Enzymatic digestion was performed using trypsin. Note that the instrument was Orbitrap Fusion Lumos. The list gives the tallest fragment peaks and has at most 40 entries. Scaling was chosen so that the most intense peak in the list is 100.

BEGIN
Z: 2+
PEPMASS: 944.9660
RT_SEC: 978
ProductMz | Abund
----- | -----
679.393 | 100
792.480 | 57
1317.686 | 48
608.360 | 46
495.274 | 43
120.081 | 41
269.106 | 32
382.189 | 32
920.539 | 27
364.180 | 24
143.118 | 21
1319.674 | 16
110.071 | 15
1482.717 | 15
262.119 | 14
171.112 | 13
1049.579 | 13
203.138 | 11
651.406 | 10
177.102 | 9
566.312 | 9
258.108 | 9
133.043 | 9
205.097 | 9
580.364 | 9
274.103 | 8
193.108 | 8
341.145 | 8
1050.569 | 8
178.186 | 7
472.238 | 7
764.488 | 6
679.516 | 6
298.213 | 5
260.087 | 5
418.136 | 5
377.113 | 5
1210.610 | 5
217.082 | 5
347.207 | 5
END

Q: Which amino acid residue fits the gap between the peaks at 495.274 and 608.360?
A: The gap amounts to 113.086; the matching residue is leucine or isoleucine (L/I) at residue mass 113.084.

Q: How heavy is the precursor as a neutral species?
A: From (m/z − 1.00728) × 2 we get 1887.917 Da.

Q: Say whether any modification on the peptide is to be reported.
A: Yes: carbamidomethylation on C10.

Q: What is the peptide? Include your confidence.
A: HMLLLAIQEC[+57.0215]SEGFGLA, 99%

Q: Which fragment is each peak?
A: y2 at 203.138, b2 at 269.106, b3 at 382.189, b4 at 495.274, b5 at 608.360, b6 at 679.393, b7 at 792.480, b8 at 920.539, b9 at 1049.579, b13 at 1482.717, b3-H2O at 364.180, a5 at 580.364, a7 at 764.488, internal GL-CO at 143.118, internal GL at 171.112, internal GF-CO at 177.102, internal GF at 205.097, internal SE at 217.082, internal QE at 258.108, internal GFG at 262.119, internal SEG at 274.103, internal LLA at 298.213, internal EC[+57.0215]S at 377.113, internal QEC[+57.0215] at 418.136, immonium H at 110.071, immonium F at 120.081, immonium C(cam) at 133.043